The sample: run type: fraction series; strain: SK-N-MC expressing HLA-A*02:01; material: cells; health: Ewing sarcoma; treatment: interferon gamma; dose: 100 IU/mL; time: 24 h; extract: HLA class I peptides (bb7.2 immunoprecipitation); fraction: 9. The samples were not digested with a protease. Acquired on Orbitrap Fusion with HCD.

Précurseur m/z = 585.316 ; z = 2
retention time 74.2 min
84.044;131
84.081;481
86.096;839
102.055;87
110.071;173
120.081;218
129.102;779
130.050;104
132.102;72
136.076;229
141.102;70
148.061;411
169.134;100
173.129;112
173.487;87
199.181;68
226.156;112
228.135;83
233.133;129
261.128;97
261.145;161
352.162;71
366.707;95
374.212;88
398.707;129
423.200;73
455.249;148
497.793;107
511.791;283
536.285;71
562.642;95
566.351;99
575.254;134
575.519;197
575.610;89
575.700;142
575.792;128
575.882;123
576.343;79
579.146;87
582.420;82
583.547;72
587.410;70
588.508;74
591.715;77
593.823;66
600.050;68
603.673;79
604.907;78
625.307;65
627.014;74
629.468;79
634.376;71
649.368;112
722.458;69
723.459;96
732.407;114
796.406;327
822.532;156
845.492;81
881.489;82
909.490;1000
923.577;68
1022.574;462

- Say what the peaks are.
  {"148.061": "y1 +E", "261.145": "y2 +I", "261.128": "b2 +M[+15.9949]L", "374.212": "b3 +L", "796.406": "b7", "398.707": "b7²⁺", "909.490": "b8 +L", "455.249": "b8²⁺", "1022.574": "b9 +I", "511.791": "b9²⁺", "130.050": "y1-H2O", "732.407": "b7-CH4SO", "845.492": "b8-CH4SO", "233.133": "a2", "881.489": "a8", "352.162": "int HVD", "423.200": "int AHVD", "84.044": "imm(E-H2O)", "86.096": "imm(L/I)", "102.055": "imm(E)", "110.071": "imm(H)"}

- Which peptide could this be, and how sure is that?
  M[+15.9949]LLAHVDLIE
Certainty: near certain

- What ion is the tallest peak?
  That peak, m/z 909.490, is b8: the first 8 residues (MLLAHVDL), charge 1+.